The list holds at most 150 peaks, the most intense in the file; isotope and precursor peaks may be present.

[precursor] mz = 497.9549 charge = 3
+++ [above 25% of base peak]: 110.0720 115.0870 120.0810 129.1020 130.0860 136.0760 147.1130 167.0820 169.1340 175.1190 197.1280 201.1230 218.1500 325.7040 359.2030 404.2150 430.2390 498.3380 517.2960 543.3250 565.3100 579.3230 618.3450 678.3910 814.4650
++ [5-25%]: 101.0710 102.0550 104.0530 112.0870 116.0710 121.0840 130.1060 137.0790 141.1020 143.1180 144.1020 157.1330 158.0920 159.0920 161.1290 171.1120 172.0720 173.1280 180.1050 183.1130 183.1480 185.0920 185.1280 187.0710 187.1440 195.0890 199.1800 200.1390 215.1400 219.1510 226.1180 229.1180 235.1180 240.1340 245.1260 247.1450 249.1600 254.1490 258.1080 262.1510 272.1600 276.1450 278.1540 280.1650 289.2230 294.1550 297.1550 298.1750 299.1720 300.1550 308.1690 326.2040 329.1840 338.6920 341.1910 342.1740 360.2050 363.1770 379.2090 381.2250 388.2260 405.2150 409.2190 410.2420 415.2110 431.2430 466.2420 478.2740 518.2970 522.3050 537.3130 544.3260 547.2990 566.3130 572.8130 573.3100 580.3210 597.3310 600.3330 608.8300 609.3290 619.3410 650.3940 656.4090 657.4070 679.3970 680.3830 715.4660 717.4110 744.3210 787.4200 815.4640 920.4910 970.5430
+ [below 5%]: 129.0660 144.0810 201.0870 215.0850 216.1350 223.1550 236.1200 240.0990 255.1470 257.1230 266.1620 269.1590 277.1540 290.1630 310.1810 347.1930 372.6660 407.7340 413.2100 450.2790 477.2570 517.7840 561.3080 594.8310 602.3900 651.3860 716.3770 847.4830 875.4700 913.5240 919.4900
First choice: LSALHGVPVTLGEAK
Probability correct: 99%
Modifications: none; Formula: C67H114N18O20; Precursor mass error: -1.9 ppm; From protein: Zinc finger containing protein (NCU01795, Q1K552); Location: 329-343; Organism: Neurospora crassa; Order not fixed by the main ion series: L1-S2, L4-H5
Explained peaks: y1+ = 147.1130 | y2+ = 218.1500 | y3+ = 347.1930 | y4+ = 404.2150 | y5+ = 517.2960 | y6+ = 618.3450 | y7+ = 717.4110 | y8+ = 814.4650 | y8++ = 407.7340 | y9+ = 913.5240 | y10+ = 970.5430 | b2+ = 201.1230 | b3+ = 272.1600 | b5+ = 522.3050 | b6+ = 579.3230 | b6++ = 290.1630 | b7+ = 678.3910 | b8++ = 388.2260 | y1-H2O+ = 129.1020 | y1-NH3+ = 130.0860 | y2-H2O+ = 200.1390 | y3-H2O+ = 329.1840 | y6-H2O+ = 600.3330 | b2-H2O+ = 183.1130 | b3-H2O+ = 254.1490 | b6-H2O+ = 561.3080 | a2+ = 173.1280 | a7+ = 650.3940 | GEA-H2O internal = 240.0990 | GEA internal = 258.1080 | PVT-H2O internal = 280.1650 | HGV internal = 294.1550 | PVT internal = 298.1750 | LGE internal = 300.1550 | LHG internal = 308.1690 | ALHG internal = 379.2090 | SALH internal = 409.2190 | Imm-E = 102.0550 | Imm-H = 110.0720 | y1-H2O+ 13C = 130.1060 | y2+ 13C = 219.1510 | y4+ 13C = 405.2150 | y5+ 13C = 518.2970 | b6+ 13C = 580.3210 | b7+ 13C = 679.3970 | y8+ 13C = 815.4640

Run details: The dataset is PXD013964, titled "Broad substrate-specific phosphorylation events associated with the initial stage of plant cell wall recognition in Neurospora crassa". Species sampled: Neurospora crassa. The sample: strain: FGSC 2489; genotype: wild type; medium: Vogel's salts, pre-grown on 2% sucrose; treatment: glucomannodextrins; dose: 2 mM; time: 2 minute. The peptides result from digestion with trypsin. These spectra were measured on Q Exactive.